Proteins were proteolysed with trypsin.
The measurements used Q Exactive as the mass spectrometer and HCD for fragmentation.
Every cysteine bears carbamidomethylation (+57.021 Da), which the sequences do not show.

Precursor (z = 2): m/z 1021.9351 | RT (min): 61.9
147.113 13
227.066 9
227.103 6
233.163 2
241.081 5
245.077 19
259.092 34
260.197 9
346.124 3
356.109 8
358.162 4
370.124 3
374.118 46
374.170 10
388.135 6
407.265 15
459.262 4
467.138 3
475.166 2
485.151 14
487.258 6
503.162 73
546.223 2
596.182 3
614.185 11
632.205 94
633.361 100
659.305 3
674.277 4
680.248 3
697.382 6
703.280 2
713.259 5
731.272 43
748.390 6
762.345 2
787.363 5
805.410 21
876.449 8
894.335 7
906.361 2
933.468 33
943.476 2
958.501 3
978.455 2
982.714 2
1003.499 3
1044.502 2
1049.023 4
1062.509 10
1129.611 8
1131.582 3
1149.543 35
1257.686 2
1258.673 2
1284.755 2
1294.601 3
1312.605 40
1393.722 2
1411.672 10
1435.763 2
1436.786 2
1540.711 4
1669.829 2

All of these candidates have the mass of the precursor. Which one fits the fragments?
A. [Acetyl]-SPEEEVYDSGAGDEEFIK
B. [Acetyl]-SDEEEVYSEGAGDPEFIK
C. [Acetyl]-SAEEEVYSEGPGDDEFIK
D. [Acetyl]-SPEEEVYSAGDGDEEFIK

B, which is [Acetyl]-SDEEEVYSEGAGDPEFIK. Compare the matched b and y ions: 4 for A, 19 for B, 3 for C and 4 for D.

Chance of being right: 0.99
Annotated peaks: 147.113 (y1+), 260.197 (y2+), 407.265 (y3+), 633.361 (y5+), 748.390 (y6+), 805.410 (y7+), 876.449 (y8+), 933.468 (y9+), 1062.509 (y10+), 1149.543 (y11+), 1312.605 (y12+), 1411.672 (y13+), 1540.711 (y14+), 245.077 (b2+), 374.118 (b3+), 503.162 (b4+), 632.205 (b5+), 731.272 (b6+), 894.335 (b7+), 1044.502 (y10-H2O+), 1294.601 (y12-H2O+), 762.345 (y14-NH3++), 227.066 (b2-H2O+), 356.109 (b3-H2O+), 485.151 (b4-H2O+), 713.259 (b6-H2O+), 346.124 (a3+), 475.166 (a4+), 703.280 (a6+), 227.103 (int(PE)), 241.081 (int(EE-H2O)), 259.092 (int(EE)), 358.162 (int(EEV)), 370.124 (int(EEE-H2O)), 374.170 (int(PEF)), 388.135 (int(EEE)), 487.258 (int(PEFI))